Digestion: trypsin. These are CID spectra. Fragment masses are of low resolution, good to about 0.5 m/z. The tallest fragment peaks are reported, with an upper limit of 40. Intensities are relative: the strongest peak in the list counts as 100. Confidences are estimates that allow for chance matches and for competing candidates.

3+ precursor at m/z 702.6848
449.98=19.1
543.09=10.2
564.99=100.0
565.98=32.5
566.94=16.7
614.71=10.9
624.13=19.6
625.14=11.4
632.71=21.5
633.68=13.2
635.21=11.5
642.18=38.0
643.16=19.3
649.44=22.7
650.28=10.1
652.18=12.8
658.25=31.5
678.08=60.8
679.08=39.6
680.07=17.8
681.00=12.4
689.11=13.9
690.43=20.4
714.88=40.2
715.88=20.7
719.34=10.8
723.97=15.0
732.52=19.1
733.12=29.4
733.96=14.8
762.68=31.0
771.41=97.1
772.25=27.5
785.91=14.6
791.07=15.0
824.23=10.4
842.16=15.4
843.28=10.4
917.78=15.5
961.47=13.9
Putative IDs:
1) IATGSLVSLSEQELIDC(cam)DR [near certain]
Modifications: carbamidomethylation on C17; Calculated mass: 2105.0310 Da; Error: +0.7 ppm; Backbone bonds with an ion: 9 of 18; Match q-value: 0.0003; Measured neutral mass: 2105.033 Da
Identified fragments: y3 at 449.98 | b6 at 543.09 | y4 at 564.99 | y4 M+1 at 565.98 | y10++ at 632.71 | b7 at 642.18 | b7 M+1 at 643.16 | b13++ at 658.25 | y5 at 678.08 | y11++ at 689.11 | b14++ at 714.88 | y12++ at 733.12 | b15++ at 771.41 | y6 at 791.07 | y17++ at 961.47